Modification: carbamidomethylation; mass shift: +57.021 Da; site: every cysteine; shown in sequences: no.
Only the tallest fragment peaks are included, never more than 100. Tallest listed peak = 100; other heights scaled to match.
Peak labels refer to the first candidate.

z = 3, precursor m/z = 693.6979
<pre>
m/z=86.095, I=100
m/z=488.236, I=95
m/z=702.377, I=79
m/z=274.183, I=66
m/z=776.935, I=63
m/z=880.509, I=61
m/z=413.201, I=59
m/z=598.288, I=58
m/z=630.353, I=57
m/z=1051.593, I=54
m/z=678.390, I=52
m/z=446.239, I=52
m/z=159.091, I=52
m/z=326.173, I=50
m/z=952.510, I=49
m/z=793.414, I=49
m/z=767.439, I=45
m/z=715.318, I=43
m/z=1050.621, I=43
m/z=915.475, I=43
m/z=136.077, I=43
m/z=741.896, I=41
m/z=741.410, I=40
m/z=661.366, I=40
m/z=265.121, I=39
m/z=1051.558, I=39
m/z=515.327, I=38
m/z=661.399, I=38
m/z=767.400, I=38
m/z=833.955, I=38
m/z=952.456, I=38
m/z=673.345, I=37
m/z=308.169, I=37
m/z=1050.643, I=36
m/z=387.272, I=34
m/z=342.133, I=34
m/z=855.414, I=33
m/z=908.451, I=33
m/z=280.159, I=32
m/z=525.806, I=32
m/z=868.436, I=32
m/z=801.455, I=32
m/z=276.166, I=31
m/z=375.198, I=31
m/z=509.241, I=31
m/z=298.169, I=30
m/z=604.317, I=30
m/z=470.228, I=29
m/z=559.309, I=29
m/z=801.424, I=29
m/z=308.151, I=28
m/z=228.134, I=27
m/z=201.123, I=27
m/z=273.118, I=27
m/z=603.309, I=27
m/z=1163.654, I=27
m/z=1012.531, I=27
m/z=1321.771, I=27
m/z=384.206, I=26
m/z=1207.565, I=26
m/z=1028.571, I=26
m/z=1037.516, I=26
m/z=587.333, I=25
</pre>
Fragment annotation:
375.198 → y3
446.239 → y4
559.309 → y5
280.159 → y5(2+)
630.353 → y6
384.206 → y7(2+)
880.509 → y8
1050.621 → y10
525.806 → y10(2+)
1321.771 → y13
741.410 → y14(2+)
326.173 → b3
413.201 → b4
598.288 → b6
868.436 → y17-18(2+)
509.241 → b5-18
273.118 → int(SNA)
86.095 → L/I immonium
Putative IDs: {"[Gln->pyro-Glu]-QTISNACGTIGLIHAIANNK": 0.99}
Modified residues: cyclisation to pyroglutamate on the N-terminus | Formula: C88H147N27O29S | Calculated mass: 2078.0579 Da | Mass error: +6.7 ppm | Intensity explained: 31% | Cleavages seen: 11 of 19 | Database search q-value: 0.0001 | Protein: Ubiquitin carboxyl-terminal hydrolase isozyme L3 (UCHL3, P15374) | Protein's organism: Homo sapiens | Measured neutral mass: 2078.072 Da

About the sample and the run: Species of origin: Homo sapiens. Sample conditions: material: induced pluripotent stem cells; strain: 32R1-P32. The digestion used trypsin. These spectra were measured on TripleTOF 5600.